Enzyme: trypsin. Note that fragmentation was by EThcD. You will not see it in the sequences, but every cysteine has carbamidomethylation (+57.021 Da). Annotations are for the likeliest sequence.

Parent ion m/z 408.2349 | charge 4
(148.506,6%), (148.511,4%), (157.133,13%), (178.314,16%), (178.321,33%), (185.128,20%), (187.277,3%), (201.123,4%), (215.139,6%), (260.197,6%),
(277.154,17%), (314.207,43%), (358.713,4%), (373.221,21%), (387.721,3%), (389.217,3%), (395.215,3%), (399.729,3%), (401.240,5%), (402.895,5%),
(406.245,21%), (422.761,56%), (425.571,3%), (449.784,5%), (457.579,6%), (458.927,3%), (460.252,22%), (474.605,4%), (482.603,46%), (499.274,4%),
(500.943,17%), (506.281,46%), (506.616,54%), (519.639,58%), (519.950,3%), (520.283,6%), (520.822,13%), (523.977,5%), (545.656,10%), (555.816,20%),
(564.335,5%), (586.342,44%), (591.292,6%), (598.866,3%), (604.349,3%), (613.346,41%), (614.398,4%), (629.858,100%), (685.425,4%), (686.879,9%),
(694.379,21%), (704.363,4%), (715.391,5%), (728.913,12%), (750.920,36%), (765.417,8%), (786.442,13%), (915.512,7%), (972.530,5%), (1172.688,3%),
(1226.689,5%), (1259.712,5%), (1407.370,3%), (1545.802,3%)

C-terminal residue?
Lysine (K)

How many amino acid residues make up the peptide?
Peptide length = 15 residues.

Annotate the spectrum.
y2 (260.197), y6 (704.363), y13+++ (482.603), y14+++ (506.281), z3 (373.221), z4 (460.252), z5 (591.292), z8 (915.512), z9 (972.530), z11++ (613.346), z12++ (686.879), z13++ (715.391), b2 (185.128), b4 (389.217), b13+++ (457.579), c4 (406.245), c7++ (358.713), c8++ (422.761), c10++ (520.822), c11++ (586.342), c12++ (629.858), c13++ (694.379), c14++ (750.920), z11+H (1226.689), a2 (157.133), y14+++ iso1 (506.616)

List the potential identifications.
IAGFRPGKVPMSEIK [high, 99%]

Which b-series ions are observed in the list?
b2, b4 and b13.

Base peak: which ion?
m/z 629.858 corresponds to c12++, i.e. the first 12 residues (IAGFRPGKVPMS), charge 2+.

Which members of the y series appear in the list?
y2, y6, y13 and y14.

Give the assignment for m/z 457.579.
The identity of the m/z 457.579 peak is b13+++: the first 13 residues (IAGFRPGKVPMSE), charge 3+.